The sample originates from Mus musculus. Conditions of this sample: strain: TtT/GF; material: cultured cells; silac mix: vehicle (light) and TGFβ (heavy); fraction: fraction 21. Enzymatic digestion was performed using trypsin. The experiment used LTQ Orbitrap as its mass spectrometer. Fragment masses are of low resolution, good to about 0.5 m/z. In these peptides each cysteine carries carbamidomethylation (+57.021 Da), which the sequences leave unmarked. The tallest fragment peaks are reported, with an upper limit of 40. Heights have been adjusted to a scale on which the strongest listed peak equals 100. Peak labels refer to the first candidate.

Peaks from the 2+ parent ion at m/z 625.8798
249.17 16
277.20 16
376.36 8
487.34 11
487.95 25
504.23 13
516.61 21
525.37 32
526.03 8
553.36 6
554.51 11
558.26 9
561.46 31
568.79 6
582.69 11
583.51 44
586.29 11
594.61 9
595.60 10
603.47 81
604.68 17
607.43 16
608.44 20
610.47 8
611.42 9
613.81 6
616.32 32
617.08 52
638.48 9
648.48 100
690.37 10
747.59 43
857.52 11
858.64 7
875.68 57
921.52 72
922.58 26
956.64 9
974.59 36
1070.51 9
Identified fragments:
* 561.46 = y5
* 648.48 = y6
* 747.59 = y7
* 875.68 = y8
* 974.59 = y9
* 487.95 = y9++
* 277.20 = b2
* 376.36 = b3
* 504.23 = b4
* 603.47 = b5
* 690.37 = b6
* 857.52 = y8-H2O
* 956.64 = y9-H2O
* 487.34 = b4-NH3
* 249.17 = a2
* 617.08 = p-H2O++
Ranked matches:
1. YIVQVSPLGIR(+6) 0.99
Precursor error: -3.1 ppm
Share of listed intensity explained: 56%
Protein: Cleavage and polyadenylation specificity factor subunit 1 (Cpsf1, Q9EPU4)
Protein positions: 615-625
Taxon: Mus musculus
Observed mass: 1249.745 Da
Residues whose order the peaks leave open: Y1-I2, P7-R11